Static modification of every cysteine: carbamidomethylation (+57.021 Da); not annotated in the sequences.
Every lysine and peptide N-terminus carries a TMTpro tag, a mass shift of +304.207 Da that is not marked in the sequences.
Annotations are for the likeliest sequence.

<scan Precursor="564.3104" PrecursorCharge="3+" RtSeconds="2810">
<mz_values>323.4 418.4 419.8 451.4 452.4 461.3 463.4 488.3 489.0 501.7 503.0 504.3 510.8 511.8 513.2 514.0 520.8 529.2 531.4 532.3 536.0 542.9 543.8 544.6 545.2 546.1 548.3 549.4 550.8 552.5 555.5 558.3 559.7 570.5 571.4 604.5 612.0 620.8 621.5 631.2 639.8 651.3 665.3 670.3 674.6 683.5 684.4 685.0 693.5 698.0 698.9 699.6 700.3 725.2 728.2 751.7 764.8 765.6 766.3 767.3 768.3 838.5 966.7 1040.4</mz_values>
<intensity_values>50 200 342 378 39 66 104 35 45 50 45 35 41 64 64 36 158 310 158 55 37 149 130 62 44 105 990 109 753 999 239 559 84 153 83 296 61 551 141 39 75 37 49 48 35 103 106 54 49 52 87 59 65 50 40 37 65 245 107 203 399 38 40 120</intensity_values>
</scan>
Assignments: y(1) = 451.4; y(2) = 552.5; y(6) = 966.7; b(4) = 725.2; b(5) = 838.5; b(5)++ = 419.8; b(6)++ = 463.4; b(7) = 1040.4; b(7)++ = 520.8; b(8)++ = 570.5; y(5)-H2O++ = 418.4; b(9)++ or y(9)++ = 620.8; p-H2O+++ = 558.3
ID: M(ox)ESGLSDVTK
Confidence: very high
Elemental formula: C59[13C]14H125N13[15N]4O25S; Calculated mass: 1689.9104 Da; Error: -0.6 ppm; Matched intensity: 37%; Bonds covered: 6 of 9; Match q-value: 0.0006; From protein: Protein THEM6 (THEM6, Q8WUY1); Position in protein: 197-206; Protein's organism: Homo sapiens; Stretches of unproven order: M1-G4

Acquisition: The origin of the sample is Homo sapiens. Sample conditions: material: cultured cells; health: pancreatic ductal adenocarcinoma (KRAS mutant); extract: total peptides (global proteome); multiplexed conditions: SCH772984 1 uM vs vehicle (DMSO), 1 h and 24 h; fraction: 15. The digest was prepared with trypsin. Measured on Orbitrap Fusion Lumos (CID). MS2 resolution: low (0.5 m/z tolerance).